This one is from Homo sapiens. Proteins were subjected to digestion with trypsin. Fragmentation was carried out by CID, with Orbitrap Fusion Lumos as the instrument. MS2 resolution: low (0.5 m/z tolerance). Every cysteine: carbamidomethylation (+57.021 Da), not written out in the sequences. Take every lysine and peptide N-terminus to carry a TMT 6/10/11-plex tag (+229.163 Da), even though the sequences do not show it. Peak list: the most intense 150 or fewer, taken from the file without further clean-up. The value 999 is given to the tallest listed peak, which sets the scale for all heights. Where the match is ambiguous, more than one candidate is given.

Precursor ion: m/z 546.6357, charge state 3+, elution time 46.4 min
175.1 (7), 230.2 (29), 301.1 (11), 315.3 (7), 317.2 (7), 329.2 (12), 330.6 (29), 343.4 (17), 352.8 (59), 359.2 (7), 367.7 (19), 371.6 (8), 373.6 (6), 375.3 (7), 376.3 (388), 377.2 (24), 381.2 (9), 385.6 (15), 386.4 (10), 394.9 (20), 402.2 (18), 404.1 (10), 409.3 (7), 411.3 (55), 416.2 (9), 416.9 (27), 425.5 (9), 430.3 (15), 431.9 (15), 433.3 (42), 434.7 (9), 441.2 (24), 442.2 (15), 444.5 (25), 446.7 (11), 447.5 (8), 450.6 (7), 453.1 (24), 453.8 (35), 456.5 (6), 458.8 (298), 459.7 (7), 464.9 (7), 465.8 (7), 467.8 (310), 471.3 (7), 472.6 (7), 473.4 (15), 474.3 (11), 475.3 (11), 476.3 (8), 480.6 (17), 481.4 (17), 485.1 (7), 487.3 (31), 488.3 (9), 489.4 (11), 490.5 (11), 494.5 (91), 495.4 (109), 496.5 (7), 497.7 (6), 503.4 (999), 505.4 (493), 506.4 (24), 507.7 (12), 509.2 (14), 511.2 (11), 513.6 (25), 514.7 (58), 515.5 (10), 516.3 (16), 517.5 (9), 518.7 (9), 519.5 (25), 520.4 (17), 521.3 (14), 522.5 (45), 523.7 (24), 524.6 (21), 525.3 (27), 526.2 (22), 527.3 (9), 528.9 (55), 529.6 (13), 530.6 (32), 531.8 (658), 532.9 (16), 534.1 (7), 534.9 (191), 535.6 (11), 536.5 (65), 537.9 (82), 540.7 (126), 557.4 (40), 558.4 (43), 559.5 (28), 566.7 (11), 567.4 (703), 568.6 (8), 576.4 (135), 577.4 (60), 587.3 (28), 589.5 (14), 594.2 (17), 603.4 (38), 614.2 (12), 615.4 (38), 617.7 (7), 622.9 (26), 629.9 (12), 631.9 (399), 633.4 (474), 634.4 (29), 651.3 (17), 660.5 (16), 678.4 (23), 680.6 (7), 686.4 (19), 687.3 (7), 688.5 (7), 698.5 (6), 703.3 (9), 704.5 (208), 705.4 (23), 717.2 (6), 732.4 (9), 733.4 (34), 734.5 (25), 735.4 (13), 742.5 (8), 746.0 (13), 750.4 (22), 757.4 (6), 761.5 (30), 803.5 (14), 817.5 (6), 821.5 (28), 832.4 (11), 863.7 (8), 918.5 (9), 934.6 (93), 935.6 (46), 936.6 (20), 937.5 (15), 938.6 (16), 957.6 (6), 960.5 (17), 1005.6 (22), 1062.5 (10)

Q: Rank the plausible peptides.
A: ASGAAM(ox)SLAGAEK, 98%

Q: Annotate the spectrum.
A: 503.4 b9++, 567.4 b11++, 531.8 b10++, 505.4 y2, 633.4 y4, 631.9 b12++, 376.3 y1, 467.8 b8++, 458.8 b8-H2O++, 704.5 y5, 576.4 y3, 540.7 prec-H2O+++, 934.6 b8, 494.5 b9-H2O++, 577.4 y3 isotope, 352.8 y5++, 411.3 b7++, 935.6 b8 isotope, 615.4 y4-H2O, 634.4 y4 isotope, 587.3 b5, 821.5 b7, 506.4 y2 isotope, 453.1 y7++, 377.2 y1 isotope, 705.4 y5 isotope, 1005.6 b9

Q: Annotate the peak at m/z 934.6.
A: Ion b8 is the peak at m/z 934.6: the first 8 residues (ASGAAMSL), charge 1+.

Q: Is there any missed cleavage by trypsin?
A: None were missed.